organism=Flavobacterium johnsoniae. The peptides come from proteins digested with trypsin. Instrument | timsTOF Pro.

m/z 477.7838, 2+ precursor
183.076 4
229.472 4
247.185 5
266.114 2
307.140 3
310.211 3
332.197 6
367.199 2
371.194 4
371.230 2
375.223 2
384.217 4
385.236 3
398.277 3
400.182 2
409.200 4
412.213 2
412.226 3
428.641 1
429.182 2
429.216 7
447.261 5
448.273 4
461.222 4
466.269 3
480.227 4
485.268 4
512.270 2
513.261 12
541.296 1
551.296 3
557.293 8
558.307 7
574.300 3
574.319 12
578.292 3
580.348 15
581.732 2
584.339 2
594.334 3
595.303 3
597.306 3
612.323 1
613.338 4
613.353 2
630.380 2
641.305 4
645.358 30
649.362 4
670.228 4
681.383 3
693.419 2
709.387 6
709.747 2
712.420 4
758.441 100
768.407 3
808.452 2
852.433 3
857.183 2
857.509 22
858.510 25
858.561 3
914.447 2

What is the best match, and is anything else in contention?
{"PVIAQAEVK": "confident"}

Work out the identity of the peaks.
| m/z | ion |
|---|---|
| 310.211 | b3 |
| 375.223 | y3 |
| 400.182 | int(AQAE) |
| 557.293 | y5-NH3 |
| 574.319 | y5 |
| 580.348 | b6 |
| 645.358 | y6 |
| 709.387 | b7 |
| 758.441 | y7 |
| 808.452 | b8 |
| 857.509 | y8 |

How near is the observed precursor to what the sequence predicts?
The calculated m/z is 477.7846, so the error is -1.6 ppm.

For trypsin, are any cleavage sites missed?
The peptide contains none.

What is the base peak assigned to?
The peak at m/z 758.441 is assigned to y7, which represents the last 7 residues (IAQAEVK), charge 1+.

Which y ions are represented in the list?
y3, y5, y6, y7 and y8.